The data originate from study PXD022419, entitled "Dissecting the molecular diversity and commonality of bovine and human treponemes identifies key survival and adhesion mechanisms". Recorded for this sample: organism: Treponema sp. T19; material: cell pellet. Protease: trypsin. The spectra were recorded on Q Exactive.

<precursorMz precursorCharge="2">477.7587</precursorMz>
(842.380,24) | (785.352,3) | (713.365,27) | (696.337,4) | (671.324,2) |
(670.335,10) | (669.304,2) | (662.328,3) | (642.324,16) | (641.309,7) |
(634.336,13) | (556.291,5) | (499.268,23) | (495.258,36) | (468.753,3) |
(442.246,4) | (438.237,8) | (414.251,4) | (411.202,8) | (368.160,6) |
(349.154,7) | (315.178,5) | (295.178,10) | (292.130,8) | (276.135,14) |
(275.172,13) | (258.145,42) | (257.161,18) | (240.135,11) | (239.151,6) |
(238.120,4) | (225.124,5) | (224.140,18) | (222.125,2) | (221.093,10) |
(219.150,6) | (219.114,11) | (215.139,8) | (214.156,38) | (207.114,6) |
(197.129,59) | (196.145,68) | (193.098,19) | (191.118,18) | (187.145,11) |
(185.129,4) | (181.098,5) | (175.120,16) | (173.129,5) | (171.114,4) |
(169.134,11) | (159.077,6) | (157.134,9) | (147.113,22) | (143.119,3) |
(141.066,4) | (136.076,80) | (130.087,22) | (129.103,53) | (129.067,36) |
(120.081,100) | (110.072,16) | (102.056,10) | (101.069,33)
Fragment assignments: y1 at 147.11, y2 at 275.17, y3 at 438.24, y4 at 495.26, y5 at 642.32, y6 at 713.37, y1-H2O at 129.10, y1-NH3 at 130.09, y2-H2O at 257.16, y2-NH3 at 258.15, y6-NH3 at 696.34, b2-H2O at 224.14, b2-NH3 at 225.12, b3-H2O at 295.18, b4-H2O at 442.25, b5-H2O at 499.27, b6-H2O at 662.33, a2 at 214.16, prec-H2O++ at 468.75, int IA-CO at 157.13, int IA at 185.13, int AF-CO at 191.12, int GY-CO at 193.10, int AF at 219.11, int GY at 221.09, int AFG at 276.14, int YQ at 292.13, int GYQ at 349.15, int FGY at 368.16, Imm-F at 120.08, Imm-Y at 136.08
Assignment: QIAFGYQK
Assignment confidence: almost certain
Modified residues: none
Calculated monoisotopic mass: 953.4971 Da
Explained intensity: 61%
Bonds covered: 6 of 7
Neutral mass: 953.503 Da
Residues the ladder does not order: Q1-I2